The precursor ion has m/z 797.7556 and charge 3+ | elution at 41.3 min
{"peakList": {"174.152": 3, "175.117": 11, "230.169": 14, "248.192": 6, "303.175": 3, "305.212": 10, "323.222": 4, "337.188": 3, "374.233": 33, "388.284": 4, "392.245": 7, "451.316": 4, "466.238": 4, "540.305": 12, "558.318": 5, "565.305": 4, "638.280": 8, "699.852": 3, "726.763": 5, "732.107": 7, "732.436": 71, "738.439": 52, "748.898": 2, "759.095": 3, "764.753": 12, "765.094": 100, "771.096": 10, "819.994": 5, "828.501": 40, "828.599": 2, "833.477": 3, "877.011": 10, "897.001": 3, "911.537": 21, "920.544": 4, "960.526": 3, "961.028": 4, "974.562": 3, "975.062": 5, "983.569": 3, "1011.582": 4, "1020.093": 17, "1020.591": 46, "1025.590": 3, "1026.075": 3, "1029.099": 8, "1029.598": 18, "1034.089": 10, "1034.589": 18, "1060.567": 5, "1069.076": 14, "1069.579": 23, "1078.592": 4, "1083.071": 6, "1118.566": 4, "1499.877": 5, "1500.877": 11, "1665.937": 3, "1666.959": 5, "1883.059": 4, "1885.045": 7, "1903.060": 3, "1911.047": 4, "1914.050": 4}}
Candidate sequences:
#1 (+304.21)-S(+79.97)PS(+79.97)PK(+304.21)K(+304.21)EVYQR | confident
Mods: a TMTpro tag on the N-terminus, phosphorylation on S1, phosphorylation on S3, a TMTpro tag on K5 and a TMTpro tag on K6 | Calculated mass: 2390.2582 Da | Precursor error: -5.5 ppm | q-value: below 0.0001 | Order not fixed by the main ion series: P2-S3, P4-E7
Peak labels:
mz,ion
175.117,y1
303.175,y2
305.212,whole tag
466.238,y3
565.305,y4
638.280,b3-H3PO4
765.094,prec-H3PO4^3+
819.994,y8-NH3^2+
828.501,y8^2+
911.537,y10-H3PO4^2+
960.526,y10^2+
961.028,y10^2+ M+1

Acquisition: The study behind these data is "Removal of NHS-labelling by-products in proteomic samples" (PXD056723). Organisms in this study: Homo sapiens and Bos taurus. Sample details: strain: Expi293; material: cell line tryptic peptides; treatment: pooled quench conditions; extract: phosphopeptide enriched (Zr IMAC); pooled channels: Tris, hydroxylamine, methylamine quench. Proteolytic enzyme: trypsin. These are HCD spectra acquired on Orbitrap Ascend.